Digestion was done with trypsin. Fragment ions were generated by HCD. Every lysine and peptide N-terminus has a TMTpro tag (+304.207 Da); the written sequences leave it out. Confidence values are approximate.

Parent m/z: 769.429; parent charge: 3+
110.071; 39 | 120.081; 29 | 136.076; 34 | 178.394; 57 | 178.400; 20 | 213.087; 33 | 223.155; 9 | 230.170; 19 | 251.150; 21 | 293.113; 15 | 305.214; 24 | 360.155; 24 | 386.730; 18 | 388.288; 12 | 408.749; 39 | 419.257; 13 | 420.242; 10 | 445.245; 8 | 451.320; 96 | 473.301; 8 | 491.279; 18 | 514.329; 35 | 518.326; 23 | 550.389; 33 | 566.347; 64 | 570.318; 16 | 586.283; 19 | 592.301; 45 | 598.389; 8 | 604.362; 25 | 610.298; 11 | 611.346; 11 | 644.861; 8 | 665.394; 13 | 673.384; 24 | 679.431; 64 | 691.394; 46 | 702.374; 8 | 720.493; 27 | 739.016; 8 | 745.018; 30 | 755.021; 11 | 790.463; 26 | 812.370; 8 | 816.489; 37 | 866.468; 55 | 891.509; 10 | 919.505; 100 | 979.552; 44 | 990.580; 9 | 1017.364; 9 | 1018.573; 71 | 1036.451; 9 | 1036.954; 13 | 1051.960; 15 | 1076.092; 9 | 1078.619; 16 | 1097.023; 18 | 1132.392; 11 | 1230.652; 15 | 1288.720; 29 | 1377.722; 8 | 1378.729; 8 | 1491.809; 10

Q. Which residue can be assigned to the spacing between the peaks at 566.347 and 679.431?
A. It works out to 113.084, which fits leucine or isoleucine (L/I) (residue mass 113.084).

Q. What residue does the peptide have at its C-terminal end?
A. It is lysine (K).

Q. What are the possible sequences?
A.
1) GELSVEVPDFLHLDK	90%

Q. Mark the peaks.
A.
919.505 b6+
451.320 y1+
1018.573 b7+
679.431 y3+
566.347 y2+
691.394 b4+
110.071 immonium H
408.749 y4++
816.489 y4+
213.087 PD internal
1288.720 y8+
120.081 immonium F
790.463 b5+
604.362 b3+
360.155 PDF internal
673.384 b4-H2O+
305.214 intact tag
251.150 LH internal
491.279 b2+
1230.652 b9+
610.298 PDFLH internal
891.509 a6+
990.580 a7+
223.155 LH-CO internal
644.861 y8++
1378.729 b10+ isotope
1377.722 b10+

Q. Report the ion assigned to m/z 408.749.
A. m/z 408.749: y4++, the last 4 residues (HLDK), charge 2+.

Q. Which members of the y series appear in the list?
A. y1, y2, y3, y4 and y8.

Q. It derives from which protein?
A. Large ribosomal subunit protein uL6m (MRPL6, P32904), residues 63 to 77.